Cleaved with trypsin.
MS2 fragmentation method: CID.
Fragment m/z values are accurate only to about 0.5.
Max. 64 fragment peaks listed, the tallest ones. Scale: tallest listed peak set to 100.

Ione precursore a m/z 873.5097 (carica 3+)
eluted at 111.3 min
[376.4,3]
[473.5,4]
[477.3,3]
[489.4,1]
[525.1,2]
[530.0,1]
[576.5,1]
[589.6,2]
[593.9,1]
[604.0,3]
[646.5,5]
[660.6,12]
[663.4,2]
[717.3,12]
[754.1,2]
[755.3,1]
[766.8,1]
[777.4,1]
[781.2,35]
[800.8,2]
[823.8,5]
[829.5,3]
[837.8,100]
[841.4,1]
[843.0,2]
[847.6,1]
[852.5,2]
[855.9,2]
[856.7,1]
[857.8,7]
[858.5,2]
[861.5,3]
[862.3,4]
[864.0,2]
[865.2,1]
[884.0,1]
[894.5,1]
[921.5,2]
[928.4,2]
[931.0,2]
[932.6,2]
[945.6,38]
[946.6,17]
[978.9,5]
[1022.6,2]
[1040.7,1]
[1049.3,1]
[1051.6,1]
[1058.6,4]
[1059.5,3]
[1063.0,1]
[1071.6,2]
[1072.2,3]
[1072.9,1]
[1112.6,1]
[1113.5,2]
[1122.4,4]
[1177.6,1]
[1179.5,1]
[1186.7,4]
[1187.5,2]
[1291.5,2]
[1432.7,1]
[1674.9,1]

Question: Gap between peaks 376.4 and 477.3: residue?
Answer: Observed difference: 100.9. Matching residue: threonine (T). Residue mass: 101.0.

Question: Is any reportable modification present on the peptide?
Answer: Yep: a TMT 6/10/11-plex tag on the N-terminus and a TMT 6/10/11-plex tag on K19.

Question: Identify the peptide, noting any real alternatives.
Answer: {"[TMT6plex]-QQPHLLEMLIQLPANSVTK[TMT6plex]": 0.99}

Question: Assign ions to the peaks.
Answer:
- 376.4: y1
- 473.5: y7²⁺
- 477.3: y2
- 604.0: b8²⁺
- 660.6: b9²⁺
- 663.4: y4
- 717.3: b10²⁺
- 781.2: b11²⁺
- 837.8: b12²⁺
- 921.5: b14²⁺
- 945.6: y7
- 1186.7: y9
- 1187.5: y9 M+1

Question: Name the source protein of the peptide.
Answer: GPI-anchor transamidase component PIGT (Pigt, Q8BXQ2), residues 427 to 445.

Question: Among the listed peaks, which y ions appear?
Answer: y1, y2, y4, y7 and y9.

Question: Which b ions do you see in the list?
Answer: b8, b9, b10, b11, b12 and b14.